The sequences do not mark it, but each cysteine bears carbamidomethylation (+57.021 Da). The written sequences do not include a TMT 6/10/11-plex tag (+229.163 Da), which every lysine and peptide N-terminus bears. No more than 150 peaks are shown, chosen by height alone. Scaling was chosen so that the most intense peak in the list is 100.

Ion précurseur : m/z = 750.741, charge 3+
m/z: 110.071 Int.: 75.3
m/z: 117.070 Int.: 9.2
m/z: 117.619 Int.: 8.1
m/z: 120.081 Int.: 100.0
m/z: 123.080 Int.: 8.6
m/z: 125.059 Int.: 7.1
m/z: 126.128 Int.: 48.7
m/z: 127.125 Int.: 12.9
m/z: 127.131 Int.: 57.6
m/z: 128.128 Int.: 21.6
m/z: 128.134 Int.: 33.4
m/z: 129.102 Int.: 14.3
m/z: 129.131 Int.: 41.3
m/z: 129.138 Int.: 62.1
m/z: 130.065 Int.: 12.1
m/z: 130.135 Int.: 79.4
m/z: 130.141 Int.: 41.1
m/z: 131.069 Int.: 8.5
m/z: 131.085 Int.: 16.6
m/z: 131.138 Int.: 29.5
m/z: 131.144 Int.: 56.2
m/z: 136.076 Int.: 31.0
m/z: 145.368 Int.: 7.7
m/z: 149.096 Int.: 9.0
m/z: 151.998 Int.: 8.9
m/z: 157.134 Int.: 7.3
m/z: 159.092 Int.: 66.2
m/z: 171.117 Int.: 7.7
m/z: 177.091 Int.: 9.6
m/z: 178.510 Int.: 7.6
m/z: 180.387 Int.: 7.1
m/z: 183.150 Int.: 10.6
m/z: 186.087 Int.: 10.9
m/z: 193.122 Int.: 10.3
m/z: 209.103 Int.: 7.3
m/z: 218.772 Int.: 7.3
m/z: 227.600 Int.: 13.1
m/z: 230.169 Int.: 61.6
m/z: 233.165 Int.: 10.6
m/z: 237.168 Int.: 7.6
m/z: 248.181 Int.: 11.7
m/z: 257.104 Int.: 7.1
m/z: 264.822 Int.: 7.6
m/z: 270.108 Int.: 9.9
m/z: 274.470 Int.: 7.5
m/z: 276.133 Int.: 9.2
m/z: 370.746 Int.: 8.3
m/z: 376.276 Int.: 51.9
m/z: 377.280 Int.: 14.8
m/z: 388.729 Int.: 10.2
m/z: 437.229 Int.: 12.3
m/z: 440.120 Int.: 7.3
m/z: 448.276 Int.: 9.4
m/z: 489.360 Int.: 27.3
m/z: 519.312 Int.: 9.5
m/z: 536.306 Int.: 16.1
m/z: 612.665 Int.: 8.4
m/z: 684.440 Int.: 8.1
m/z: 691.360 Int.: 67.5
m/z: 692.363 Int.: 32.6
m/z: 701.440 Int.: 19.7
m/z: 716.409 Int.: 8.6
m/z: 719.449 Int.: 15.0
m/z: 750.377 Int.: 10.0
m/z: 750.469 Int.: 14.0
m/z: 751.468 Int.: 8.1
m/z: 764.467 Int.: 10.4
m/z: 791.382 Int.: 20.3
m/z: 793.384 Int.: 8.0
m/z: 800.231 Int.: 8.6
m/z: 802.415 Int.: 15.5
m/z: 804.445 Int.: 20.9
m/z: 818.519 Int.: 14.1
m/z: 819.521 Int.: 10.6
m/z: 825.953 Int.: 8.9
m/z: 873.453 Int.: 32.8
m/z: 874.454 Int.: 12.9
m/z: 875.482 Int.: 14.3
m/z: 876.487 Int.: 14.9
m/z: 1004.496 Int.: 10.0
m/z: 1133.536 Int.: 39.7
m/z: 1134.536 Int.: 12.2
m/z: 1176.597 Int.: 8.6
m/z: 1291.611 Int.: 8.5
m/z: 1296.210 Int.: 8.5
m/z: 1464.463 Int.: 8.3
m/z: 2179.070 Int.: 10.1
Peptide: GTGLDEAMEWLVETLK
Confidence: high
Modified residues: only the fixed ones; Elemental formula: C95[13C]8H166N20[15N]2O31S; Matched intensity: 51%; Bonds covered: 8 of 15; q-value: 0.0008; Source protein: ADP-ribosylation factor-like protein 1 (Arl1, P61211); Precursor neutral mass: 2249.201 Da; Order taken from the database: G1-E6, W10-L11, E13-T14
Assignments: y1 376.28, y2 489.36, y4 719.45, y5 818.52, b6 802.42, b7 873.45, b8 1004.50, b9 1133.54, y4-H2O 701.44, imm. W 159.09, whole tag 230.17, reporter 126.13, reporter 127.13, reporter 127.13, reporter 128.13, reporter 128.13, reporter 129.13, reporter 129.14, reporter 130.14, reporter 130.14, reporter 131.14, reporter 131.14, y1 iso1 377.28, y5 iso1 819.52, b7 iso1 874.45, b9 iso1 1134.54

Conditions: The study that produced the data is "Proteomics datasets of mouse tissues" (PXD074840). Organism: Mus musculus. Sample conditions: strain: C57BL/6N; sex: male and female mixed in TMT set. Enzymatic digestion was performed using trypsin. Fragment spectra were generated by HCD and measured on Orbitrap Exploris 240.